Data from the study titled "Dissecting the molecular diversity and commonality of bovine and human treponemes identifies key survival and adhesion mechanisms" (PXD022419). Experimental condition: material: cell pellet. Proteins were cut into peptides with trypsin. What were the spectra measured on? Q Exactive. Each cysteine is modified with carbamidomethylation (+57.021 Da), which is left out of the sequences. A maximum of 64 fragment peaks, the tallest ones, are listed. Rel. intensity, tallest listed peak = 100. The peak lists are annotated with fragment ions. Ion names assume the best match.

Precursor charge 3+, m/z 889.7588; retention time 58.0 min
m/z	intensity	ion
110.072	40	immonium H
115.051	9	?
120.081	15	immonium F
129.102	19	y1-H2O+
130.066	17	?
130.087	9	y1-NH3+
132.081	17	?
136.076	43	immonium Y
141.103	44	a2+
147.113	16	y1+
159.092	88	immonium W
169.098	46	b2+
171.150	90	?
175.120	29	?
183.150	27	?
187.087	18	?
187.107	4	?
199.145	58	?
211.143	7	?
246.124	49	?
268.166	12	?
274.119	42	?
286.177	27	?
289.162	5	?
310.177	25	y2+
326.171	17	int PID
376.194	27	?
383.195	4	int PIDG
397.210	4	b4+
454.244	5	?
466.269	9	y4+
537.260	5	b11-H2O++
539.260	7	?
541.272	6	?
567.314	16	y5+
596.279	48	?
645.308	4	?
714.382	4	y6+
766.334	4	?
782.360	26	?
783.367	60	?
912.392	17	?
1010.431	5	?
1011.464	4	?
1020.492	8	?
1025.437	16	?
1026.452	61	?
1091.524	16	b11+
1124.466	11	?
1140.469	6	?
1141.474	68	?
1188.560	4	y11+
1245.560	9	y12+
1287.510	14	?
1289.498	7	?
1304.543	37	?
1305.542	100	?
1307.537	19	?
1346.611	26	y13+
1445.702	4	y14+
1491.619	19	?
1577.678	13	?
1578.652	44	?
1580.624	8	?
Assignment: APIDGWGVGTHMVTGGNESSFTGVYK [90%]
Modifications: none
Error: +4.1 ppm
Bond coverage: 12 of 25
Precursor neutral mass: 2666.255 Da
Stretches of unproven order: A1-P2, I3-D4, G5-H11, G16-S20, G23-V24